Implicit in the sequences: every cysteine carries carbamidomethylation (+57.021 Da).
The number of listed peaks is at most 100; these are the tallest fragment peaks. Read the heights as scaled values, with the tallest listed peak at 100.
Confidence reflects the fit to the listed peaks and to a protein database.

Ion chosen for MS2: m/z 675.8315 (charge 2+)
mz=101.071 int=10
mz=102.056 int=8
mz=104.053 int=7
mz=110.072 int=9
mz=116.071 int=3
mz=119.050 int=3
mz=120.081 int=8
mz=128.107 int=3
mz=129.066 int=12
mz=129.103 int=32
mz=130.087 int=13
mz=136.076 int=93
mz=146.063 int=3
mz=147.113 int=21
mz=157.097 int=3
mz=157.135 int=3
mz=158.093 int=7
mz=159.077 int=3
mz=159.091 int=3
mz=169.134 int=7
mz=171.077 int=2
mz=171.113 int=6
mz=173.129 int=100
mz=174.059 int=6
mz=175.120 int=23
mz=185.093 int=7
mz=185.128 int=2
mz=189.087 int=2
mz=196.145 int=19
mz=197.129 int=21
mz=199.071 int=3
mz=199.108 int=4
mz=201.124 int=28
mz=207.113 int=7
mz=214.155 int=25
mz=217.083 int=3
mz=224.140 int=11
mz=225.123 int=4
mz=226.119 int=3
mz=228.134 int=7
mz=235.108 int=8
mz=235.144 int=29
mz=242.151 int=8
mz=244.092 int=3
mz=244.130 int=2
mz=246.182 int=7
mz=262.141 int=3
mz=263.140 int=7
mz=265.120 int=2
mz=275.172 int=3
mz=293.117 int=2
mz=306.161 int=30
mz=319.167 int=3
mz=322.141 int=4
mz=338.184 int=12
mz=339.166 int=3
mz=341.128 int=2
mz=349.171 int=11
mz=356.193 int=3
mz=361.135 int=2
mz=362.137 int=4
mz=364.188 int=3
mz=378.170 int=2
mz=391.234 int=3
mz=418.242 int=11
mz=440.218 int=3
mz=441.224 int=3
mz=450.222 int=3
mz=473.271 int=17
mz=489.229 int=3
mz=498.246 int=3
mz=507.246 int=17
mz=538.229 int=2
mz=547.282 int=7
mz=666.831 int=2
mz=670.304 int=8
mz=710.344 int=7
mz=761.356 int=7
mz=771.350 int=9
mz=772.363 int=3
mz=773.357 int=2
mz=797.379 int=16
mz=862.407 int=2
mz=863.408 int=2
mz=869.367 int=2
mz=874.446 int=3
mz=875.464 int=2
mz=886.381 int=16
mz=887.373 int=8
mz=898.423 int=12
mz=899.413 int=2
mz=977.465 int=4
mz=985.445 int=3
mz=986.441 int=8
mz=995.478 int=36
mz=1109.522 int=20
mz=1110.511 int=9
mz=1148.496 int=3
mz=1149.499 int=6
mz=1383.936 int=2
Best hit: QINPTSYESVGR 90%
Mods: none
Formula: C57H91N17O21
Calculated monoisotopic mass: 1349.6575 Da
Precursor mass error: -6.7 ppm
Intensity explained: 35%
Bonds covered: 8 of 11
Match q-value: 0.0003
Protein: pH-response transcription factor pacc-1 (pacc-1, Q7RVQ8)
Explained peaks:
* 175.120 = y1
* 418.242 = y4
* 547.282 = y5
* 710.344 = y6
* 797.379 = y7
* 898.423 = y8
* 995.478 = y9
* 498.246 = y9^2
* 1109.522 = y10
* 242.151 = b2
* 356.193 = b3
* 158.093 = y1-NH3
* 977.465 = y9-H2O
* 489.229 = y9-H2O^2
* 224.140 = b2-H2O
* 225.123 = b2-NH3
* 338.184 = b3-H2O
* 339.166 = b3-NH3
* 101.071 = a1
* 214.155 = a2
* 666.831 = p-H2O^2
* 226.119 = internal SVG-H2O
* 244.130 = internal SVG
* 102.056 = imm E
* 136.076 = imm Y

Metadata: Sample: Neurospora crassa. Sample conditions: strain: FGSC 2489; genotype: wild type; medium: Vogel's salts, pre-grown on 2% sucrose; treatment: cellobiose; dose: 0.5%; time: 2 minute. Protein cleavage by trypsin. Instrument | Q Exactive.